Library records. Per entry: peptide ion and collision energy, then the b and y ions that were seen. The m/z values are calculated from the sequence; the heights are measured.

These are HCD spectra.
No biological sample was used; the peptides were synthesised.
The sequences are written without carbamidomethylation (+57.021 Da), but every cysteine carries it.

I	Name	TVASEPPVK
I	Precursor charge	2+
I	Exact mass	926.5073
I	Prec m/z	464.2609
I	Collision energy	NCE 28
147.113: 7 [y1]
201.123: 37 [b2]
246.181: 1 [y2]
272.160: 4 [b3]
440.287: 22 [y4]
569.329: 2 [y5]
656.361: 13 [y6]
727.398: 100 [y7]
826.467: 1 [y8]

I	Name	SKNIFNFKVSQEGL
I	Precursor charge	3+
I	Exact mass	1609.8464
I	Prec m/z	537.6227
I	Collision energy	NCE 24
132.102: 74 [y1]
189.123: 100 [y2]
216.134: 14 [b2]
295.668: 4 [b5(2+)]
318.166: 9 [y3]
330.177: 6 [b3]
352.690: 5 [b6(2+)]
443.261: 26 [b4]
446.225: 3 [y4]
454.248: 2 [y8(2+)]
490.272: 3 [b8(2+)]
511.269: 1 [y9(2+)]
533.257: 2 [y5]
539.806: 8 [b9(2+)]
583.322: 8 [b10(2+)]
590.330: 18 [b5]
632.325: 4 [y6]
647.351: 44 [b11(2+)]
698.367: 5 [y12(2+)]
704.373: 13 [b6]
711.872: 47 [b12(2+)]
740.383: 68 [b13(2+)]
760.420: 5 [y7]
851.441: 12 [b7]
907.488: 3 [y8]
979.536: 1 [b8]
1021.531: 3 [y9]
1078.604: 2 [b9]
1165.636: 1 [b10]
1168.600: 1 [y10]

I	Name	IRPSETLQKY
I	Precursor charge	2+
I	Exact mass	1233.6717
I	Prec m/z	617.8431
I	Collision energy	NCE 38
182.081: 18 [y1]
270.192: 45 [b2]
292.164: 6 [b5(2+)]
310.176: 69 [y2]
342.687: 11 [b6(2+)]
399.229: 4 [b7(2+)]
438.235: 3 [y3]
454.277: 6 [b4]
463.259: 1 [b8(2+)]
483.251: 1 [y8(2+)]
527.306: 2 [b9(2+)]
551.319: 1 [y4]
583.320: 47 [b5]
652.366: 1 [y5]
684.367: 100 [b6]
797.452: 77 [b7]
868.441: 1 [y7]
925.510: 81 [b8]
965.494: 4 [y8]
1053.605: 5 [b9]

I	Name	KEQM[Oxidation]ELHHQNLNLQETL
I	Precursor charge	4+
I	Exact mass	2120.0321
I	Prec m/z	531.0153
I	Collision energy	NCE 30
132.102: 74 [y1]
233.150: 34 [y2]
431.200: 14 [b10(3+)]
456.716: 4 [b7(2+)]
468.894: 9 [b11(3+)]
490.251: 3 [y4]
506.909: 52 [b12(3+)]
544.603: 35 [b13(3+)]
587.290: 6 [b14(3+)]
589.275: 10 [b9(2+)]
603.335: 11 [y5]
630.304: 11 [b15(3+)]
646.296: 32 [b10(2+)]
662.281: 6 [b5]
702.838: 28 [b11(2+)]
730.386: 25 [y12(2+)]
759.860: 100 [b12(2+)]
816.402: 56 [b13(2+)]
880.431: 26 [b14(2+)]
944.952: 11 [b15(2+)]

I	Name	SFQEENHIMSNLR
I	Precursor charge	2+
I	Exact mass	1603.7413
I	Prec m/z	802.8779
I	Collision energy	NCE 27
175.119: 43 [y1]
235.108: 17 [b2]
363.166: 22 [b3]
402.246: 19 [y3]
489.278: 60 [y4]
492.209: 17 [b4]
620.318: 100 [y5]
621.798: 27 [y10(2+)]
685.828: 100 [y11(2+)]
733.403: 81 [y6]
735.294: 16 [b6]
759.362: 33 [y12(2+)]
870.461: 72 [y7]
872.353: 48 [b7]
984.504: 63 [y8]
985.437: 53 [b8]
1113.547: 61 [y9]
1116.478: 21 [b9]
1242.590: 50 [y10]
1370.648: 24 [y11]

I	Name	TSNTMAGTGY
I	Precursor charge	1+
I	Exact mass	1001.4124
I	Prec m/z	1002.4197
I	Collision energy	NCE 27
239.103: 14 [y2]
303.130: 38 [b3]
340.150: 9 [y3]
397.172: 33 [y4]
404.178: 100 [b4]
468.209: 72 [y5]
535.218: 66 [b5]
599.249: 45 [y6]
606.255: 54 [b6]
663.277: 22 [b7]
700.297: 15 [y7]
764.324: 29 [b8]

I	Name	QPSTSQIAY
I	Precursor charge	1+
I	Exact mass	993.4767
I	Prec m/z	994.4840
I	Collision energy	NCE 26
182.081: 3 [y1]
226.119: 7 [b2]
253.118: 3 [y2]
313.151: 6 [b3]
366.202: 4 [y3]
414.198: 12 [b4]
494.261: 14 [y4]
501.230: 57 [b5]
581.293: 4 [y5]
629.289: 52 [b6]
682.341: 4 [y6]
742.373: 100 [b7]
769.373: 7 [y7]
813.410: 63 [b8]
866.425: 19 [y8]

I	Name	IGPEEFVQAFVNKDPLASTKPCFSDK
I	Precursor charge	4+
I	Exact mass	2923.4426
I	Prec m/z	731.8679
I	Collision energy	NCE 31
147.113: 43 [y1]
171.113: 33 [b2]
262.140: 6 [y2]
268.166: 9 [b3]
349.172: 9 [y3]
377.165: 6 [y6(2+)]
397.208: 16 [b4]
441.213: 9 [y7(2+)]
526.251: 9 [b5]
535.253: 9 [y9(2+)]
569.951: 7 [y15(3+)]
570.771: 19 [y10(2+)]
675.840: 83 [y12(2+)]
718.361: 21 [y19(3+)]
733.353: 53 [y13(2+)]
751.384: 29 [y20(3+)]
753.324: 100 [y6]
772.388: 16 [b7]
797.401: 15 [y14(2+)]
800.407: 44 [y21(3+)]
843.421: 44 [y22(3+)]
854.422: 47 [y15(2+)]
881.419: 25 [y7]
886.435: 31 [y23(3+)]
900.446: 14 [b8]
903.956: 25 [y16(2+)]
918.786: 13 [y24(3+)]
937.793: 46 [y25(3+)]
971.483: 11 [b9]
977.491: 33 [y17(2+)]
982.466: 19 [y8]
1013.009: 31 [y18(2+)]
1069.498: 27 [y9]
1126.573: 12 [y20(2+)]
1140.535: 20 [y10]
1200.107: 11 [y21(2+)]
1350.672: 24 [y12]

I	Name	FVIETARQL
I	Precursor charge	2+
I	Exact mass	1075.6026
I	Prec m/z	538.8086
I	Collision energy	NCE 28
132.102: 1 [y1]
247.144: 92 [b2]
260.160: 2 [y2]
294.677: 1 [y5(2+)]
359.198: 1 [y6(2+)]
360.228: 9 [b3]
409.232: 1 [b7(2+)]
415.740: 10 [y7(2+)]
416.262: 8 [y3]
465.274: 1 [y8(2+)]
473.261: 1 [b8(2+)]
487.299: 15 [y4]
489.271: 3 [b4]
588.346: 50 [y5]
717.389: 60 [y6]
817.457: 3 [b7]
830.473: 100 [y7]
929.541: 5 [y8]
945.515: 1 [b8]